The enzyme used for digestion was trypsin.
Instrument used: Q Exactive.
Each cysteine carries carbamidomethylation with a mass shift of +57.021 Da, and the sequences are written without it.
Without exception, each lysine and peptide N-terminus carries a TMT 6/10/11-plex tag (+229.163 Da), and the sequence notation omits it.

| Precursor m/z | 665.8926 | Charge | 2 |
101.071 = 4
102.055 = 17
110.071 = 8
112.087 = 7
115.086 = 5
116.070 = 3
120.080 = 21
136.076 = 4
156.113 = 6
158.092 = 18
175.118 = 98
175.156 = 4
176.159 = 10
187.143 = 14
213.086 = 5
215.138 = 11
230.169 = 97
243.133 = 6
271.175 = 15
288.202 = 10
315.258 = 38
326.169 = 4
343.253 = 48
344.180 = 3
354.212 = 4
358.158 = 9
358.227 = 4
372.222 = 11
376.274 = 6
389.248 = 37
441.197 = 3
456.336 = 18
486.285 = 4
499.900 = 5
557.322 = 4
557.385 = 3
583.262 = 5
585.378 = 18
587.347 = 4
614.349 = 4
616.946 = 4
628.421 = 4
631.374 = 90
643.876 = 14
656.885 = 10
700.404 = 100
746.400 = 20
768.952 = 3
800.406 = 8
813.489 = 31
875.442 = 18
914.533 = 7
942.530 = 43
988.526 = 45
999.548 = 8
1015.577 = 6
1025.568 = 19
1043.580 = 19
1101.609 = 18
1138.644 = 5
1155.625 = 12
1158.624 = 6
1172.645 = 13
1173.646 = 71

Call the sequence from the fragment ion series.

Precursor at m/z 665.8926 and 2+, hence neutral mass 1329.771 Da.

The y ladder begins at 19.018 (water plus a proton) and is read from the C-terminus:
y1 175.118: +156.100 = R
y2 288.202: +113.084 = L/I
y3 389.248: +101.046 = T
y5 631.374: +242.126 = perhaps E + L/I (order unknown)
y6 746.400: +115.026 = D
y7 875.442: +129.042 = E
y8 988.526: +113.084 = L/I
From the final y ion to the full peptide (MH+): 342.25 = L/I with the terminal +229.16

b ladder, starting at 1.007 for a proton, read from the N-terminus:
b1 343.253: +342.246 = L/I with the terminal +229.16
b2 456.336: +113.083 = L/I
b3 585.378: +129.042 = E
b4 700.404: +115.026 = D
b5 813.489: +113.085 = L/I
b6 942.530: +129.041 = E
b7 1043.580: +101.050 = T
End of the b ladder to MH+ - H2O: 269.19 = perhaps L/I + R (order unknown)

The spectrum is assigned to ILEDLETLR, calculated mass 1329.771 Da. Telling L from I takes more than these masses.

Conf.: 99%
Annotated peaks: y1 +R = 175.118, y2 +L = 288.202, y3 +T = 389.248, y5 +LE = 631.374, y6 +D = 746.400, y7 +E = 875.442, y8 +L = 988.526, b1 +I = 343.253, b2 +L = 456.336, b3 +E = 585.378, b4 +D = 700.404, b5 +L = 813.489, b6 +E = 942.530, b7 +T = 1043.580, y1-NH3 = 158.092, y2-NH3 = 271.175, y3-NH3 = 372.222, y5-NH3 = 614.349, b7-H2O = 1025.568, b8-H2O = 1138.644, a1 = 315.258, a3 = 557.385, a6 = 914.533, a7 = 1015.577, precursor-H2O 2+ = 656.885, TL-CO internal = 187.143, TL internal = 215.138, LE internal = 243.133, LET-H2O internal = 326.169, LET internal = 344.180, LED internal = 358.158, Imm-E = 102.055, Imm-R-NH3 = 112.087, whole tag = 230.169